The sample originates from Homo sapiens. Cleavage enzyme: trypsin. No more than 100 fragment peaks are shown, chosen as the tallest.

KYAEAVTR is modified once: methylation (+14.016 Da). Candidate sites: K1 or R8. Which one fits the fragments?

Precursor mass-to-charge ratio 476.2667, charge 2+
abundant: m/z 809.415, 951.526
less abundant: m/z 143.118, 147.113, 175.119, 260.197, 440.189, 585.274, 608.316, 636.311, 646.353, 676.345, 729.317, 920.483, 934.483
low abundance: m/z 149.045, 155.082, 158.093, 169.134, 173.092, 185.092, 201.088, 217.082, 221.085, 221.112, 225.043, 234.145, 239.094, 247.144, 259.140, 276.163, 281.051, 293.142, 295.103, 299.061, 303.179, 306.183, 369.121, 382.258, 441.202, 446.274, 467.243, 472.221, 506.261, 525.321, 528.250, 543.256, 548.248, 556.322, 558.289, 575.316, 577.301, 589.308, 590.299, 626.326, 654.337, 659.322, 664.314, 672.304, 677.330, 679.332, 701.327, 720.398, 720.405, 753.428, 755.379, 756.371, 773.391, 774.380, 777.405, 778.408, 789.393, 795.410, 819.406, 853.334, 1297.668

The modification lies on K1, hence K[Methyl]YAEAVTR. K1 fits y1 at 175.119, y6 at 646.353 and y7 at 809.415; the alternative, R8, fails to.

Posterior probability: 90%
Fragment assignments:
175.119  y1 +R
276.163  y2 +T
446.274  y4 +AV
575.316  y5 +E
646.353  y6 +A
809.415  y7 +Y
306.183  b2 +K[Methyl]Y
506.261  b4 +AE
577.301  b5 +A
777.405  b7 +VT
158.093  y1-NH3
259.140  y2-NH3
558.289  y5-NH3
951.526  prec